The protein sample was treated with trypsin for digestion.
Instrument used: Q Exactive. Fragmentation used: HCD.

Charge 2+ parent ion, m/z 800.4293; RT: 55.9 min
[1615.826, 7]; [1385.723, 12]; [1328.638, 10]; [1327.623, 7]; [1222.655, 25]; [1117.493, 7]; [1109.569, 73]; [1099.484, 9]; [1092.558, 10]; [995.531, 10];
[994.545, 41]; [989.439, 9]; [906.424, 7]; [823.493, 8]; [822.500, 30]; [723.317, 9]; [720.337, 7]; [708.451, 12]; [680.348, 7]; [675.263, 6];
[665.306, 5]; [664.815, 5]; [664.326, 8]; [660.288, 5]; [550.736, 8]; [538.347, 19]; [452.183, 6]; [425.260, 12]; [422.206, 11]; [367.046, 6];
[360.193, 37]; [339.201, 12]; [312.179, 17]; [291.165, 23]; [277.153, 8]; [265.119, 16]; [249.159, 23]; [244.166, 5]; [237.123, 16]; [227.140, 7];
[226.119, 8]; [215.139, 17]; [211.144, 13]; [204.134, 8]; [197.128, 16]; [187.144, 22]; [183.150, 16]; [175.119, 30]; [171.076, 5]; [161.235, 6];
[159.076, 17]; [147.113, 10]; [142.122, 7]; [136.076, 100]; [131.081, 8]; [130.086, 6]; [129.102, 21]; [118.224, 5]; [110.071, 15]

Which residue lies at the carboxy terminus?
Residue: arginine (R).

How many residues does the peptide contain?
Residues: 14.

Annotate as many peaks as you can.
imm Y at 136.076 | y10 at 1109.569 | y9 at 994.545 | b3-18 at 360.193 | y7 at 822.500 | y1 at 175.119 | y11 at 1222.655 | internal YI-28 at 249.159 | a2 at 187.144 | y4 at 538.347 | b2 at 215.139 | y2 at 312.179 | b2-18 at 197.128 | internal TY at 265.119 | internal TY-28 at 237.123 | imm H at 110.071 | y6 at 708.451 | y12 at 1385.723 | y3 at 425.260 | internal YI at 277.153

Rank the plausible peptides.
* ITYIDGDNGILLHR (99%)

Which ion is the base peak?
m/z 136.076: imm Y, the immonium ion of tyrosine.